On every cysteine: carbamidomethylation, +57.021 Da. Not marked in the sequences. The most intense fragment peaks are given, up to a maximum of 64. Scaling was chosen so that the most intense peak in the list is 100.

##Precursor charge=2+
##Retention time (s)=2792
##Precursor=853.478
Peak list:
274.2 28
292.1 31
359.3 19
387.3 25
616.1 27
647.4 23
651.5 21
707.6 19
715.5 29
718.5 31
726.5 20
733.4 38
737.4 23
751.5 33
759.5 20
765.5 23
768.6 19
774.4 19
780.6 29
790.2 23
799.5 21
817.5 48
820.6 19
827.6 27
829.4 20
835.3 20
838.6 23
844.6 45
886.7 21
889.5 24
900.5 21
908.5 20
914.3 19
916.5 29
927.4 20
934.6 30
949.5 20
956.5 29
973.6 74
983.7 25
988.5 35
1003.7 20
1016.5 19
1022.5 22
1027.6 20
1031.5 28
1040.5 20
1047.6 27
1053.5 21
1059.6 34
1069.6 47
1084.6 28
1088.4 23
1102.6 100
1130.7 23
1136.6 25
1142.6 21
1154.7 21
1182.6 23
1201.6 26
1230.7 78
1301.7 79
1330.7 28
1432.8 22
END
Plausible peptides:
  GFSIAKEGVVAAAEKTK - 99%
Modifications: none
Molecular formula: C76H128N20O24
Calculated mass: 1704.9410 Da
Share of listed intensity explained: 51%
Source protein: Gamma-synuclein (SNCG, A0A6J0ULM1)
Protein positions: 7-23
Explained peaks:
274.2 → b3-18
292.1 → b3
616.1 → y12^2+
647.4 → y6
651.5 → y13^2+
715.5 → b7-18
718.5 → y7
733.4 → b7
751.5 → y15^2+
780.6 → b16^2+
817.5 → y8
844.6 → p-18^2+
889.5 → b9
916.5 → y9
973.6 → y10
988.5 → b10
1059.6 → b11
1084.6 → y11-18
1102.6 → y11
1130.7 → b12
1201.6 → b13
1230.7 → y12
1301.7 → y13
1330.7 → b14

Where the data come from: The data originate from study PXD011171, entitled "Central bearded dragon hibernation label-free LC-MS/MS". Species sampled: Pogona vitticeps. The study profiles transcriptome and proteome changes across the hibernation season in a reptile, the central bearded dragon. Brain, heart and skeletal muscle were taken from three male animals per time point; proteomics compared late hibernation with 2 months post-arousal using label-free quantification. Protease: trypsin. Measurements were performed with Orbitrap Fusion Lumos as the instrument. MS2 resolution: low (0.5 m/z tolerance).